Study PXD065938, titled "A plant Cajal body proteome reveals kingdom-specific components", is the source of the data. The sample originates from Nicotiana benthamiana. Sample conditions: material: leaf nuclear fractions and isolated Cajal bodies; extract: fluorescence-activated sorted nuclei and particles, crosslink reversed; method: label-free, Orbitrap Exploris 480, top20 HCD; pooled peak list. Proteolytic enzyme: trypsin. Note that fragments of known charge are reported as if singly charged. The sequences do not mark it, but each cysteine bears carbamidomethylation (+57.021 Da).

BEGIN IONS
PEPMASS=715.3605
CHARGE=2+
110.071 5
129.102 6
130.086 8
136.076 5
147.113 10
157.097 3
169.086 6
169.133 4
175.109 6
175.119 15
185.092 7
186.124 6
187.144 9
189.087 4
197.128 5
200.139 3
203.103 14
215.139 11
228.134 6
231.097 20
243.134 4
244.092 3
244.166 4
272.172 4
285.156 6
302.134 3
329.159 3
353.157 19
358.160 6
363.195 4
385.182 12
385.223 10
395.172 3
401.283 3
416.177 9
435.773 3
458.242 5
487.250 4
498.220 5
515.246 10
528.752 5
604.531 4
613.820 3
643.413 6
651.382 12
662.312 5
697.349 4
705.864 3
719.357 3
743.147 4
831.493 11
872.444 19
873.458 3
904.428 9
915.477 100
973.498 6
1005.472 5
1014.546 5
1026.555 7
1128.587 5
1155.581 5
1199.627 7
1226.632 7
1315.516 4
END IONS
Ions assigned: 147.113 y1; 719.357 y6; 915.477 y8; 458.242 y8 2+; 1014.546 y9; 1128.587 y10; 1199.627 y11; 231.097 b2; 302.134 b3; 416.177 b4; 515.246 b5; 129.102 y1-H2O; 130.086 y1-NH3; 498.220 b5-NH3; 203.103 a2; 487.250 a5; 285.156 int. ANV
Proposed peptide: TEANVPVNLESEK (99%)
Modified residues: none
Elemental formula: C60H100N16O24
Calculated mass: 1428.7096 Da
Precursor mass error: -2.2 ppm
Explained intensity: 43%
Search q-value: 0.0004
Precursor neutral mass: 1428.706 Da